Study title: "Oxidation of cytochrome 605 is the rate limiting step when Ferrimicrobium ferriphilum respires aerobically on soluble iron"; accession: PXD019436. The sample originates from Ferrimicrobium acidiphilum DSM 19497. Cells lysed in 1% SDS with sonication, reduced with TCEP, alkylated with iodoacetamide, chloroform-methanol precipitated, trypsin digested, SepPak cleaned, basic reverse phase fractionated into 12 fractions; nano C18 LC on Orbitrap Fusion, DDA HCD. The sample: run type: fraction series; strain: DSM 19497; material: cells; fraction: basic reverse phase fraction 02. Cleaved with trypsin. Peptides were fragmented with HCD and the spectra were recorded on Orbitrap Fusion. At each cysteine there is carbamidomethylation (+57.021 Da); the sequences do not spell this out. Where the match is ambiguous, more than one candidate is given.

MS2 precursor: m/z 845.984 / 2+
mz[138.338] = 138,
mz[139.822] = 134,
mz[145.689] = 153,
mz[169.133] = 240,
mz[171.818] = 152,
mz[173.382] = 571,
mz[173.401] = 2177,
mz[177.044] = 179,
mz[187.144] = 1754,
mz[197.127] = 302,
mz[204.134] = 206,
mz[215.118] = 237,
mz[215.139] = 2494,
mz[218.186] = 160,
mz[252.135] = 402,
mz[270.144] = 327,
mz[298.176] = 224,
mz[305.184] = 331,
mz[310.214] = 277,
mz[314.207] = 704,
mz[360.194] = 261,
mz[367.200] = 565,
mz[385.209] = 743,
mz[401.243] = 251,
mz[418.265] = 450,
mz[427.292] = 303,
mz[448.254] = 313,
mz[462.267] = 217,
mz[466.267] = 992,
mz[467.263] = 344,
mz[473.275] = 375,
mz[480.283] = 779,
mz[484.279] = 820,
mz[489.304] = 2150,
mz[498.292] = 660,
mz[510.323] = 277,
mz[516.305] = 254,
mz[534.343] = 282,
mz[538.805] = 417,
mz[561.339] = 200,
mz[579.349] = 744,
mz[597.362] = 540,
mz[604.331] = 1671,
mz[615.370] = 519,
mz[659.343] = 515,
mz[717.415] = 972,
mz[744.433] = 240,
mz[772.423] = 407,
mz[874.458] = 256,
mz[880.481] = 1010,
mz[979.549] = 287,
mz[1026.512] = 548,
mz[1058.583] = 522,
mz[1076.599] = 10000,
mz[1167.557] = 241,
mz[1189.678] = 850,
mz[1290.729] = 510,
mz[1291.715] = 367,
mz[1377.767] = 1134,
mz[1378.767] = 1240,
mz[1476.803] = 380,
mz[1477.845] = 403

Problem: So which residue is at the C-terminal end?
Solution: K (lysine).

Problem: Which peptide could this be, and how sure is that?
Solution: TLVSTLPVYLN[Deamidated]ALTGK - 99%

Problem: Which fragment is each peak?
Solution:
mz,ion
204.134,y2
305.184,y3
418.265,y4
489.304,y5
604.331,y6
717.415,y7
880.481,y8
979.549,y9
1076.599,y10
538.805,y10(2+)
1189.678,y11
1290.729,y12
1377.767,y13
215.139,b2
314.207,b3
401.243,b4
615.370,b6
1058.583,y10-18
197.127,b2-18
484.279,b5-18
597.362,b6-18
187.144,a2
310.214,internal LPV
360.194,internal PVY
473.275,internal LPVY
659.343,internal PVYLN[Deamidated]A
1378.767,y13 iso1